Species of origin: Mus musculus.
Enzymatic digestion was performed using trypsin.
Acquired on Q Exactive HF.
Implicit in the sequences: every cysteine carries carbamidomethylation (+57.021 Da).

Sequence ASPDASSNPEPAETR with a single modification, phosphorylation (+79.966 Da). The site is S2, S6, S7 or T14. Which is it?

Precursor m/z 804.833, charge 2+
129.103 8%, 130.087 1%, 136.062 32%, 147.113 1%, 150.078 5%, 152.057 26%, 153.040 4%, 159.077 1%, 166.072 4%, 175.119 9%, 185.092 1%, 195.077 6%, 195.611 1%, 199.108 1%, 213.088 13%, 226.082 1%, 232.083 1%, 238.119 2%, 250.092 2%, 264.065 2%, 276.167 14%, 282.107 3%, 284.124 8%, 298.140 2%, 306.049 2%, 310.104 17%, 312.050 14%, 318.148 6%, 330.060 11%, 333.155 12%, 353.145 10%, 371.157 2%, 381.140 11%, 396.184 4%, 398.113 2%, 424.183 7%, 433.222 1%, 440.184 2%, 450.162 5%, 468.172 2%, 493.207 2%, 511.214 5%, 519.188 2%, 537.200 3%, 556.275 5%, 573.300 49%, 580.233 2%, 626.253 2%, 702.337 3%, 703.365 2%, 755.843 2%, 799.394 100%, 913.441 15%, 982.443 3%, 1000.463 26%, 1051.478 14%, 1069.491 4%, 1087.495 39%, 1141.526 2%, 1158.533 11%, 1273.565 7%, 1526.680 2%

The observation of y10 at 1087.495, y11 at 1158.533 and y12 at 1273.565 is consistent with S2 and inconsistent with S6. S2, not S7, is consistent with y9 at 1000.463, y10 at 1087.495 and y11 at 1158.533. Modification at S2 explains y5 at 573.300, y7 at 799.394 and y10 at 1087.495; modification at T14 does not. Assigned site S2: AS(ph)PDASSNPEPAETR.

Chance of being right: 99%
Ion assignments: {"int(AS)": 159.077, "y1": 175.119, "int(PD-CO)": 185.092, "int(PD)": 213.088, "b3-H3PO4": 238.119, "y2": 276.167, "int(PDA)": 284.124, "int(EPA)": 298.140, "b4-H3PO4": 353.145, "int(PDAS)": 371.157, "b5-H3PO4": 424.183, "b6-H3PO4": 511.214, "y5-NH3": 556.275, "y5": 573.300, "y6": 702.337, "parent-H3PO4^2": 755.843, "y7": 799.394, "y8": 913.441, "y9-H2O": 982.443, "y9": 1000.463, "y10-H2O": 1069.491, "y10": 1087.495, "y11-NH3": 1141.526, "y11": 1158.533, "y12": 1273.565}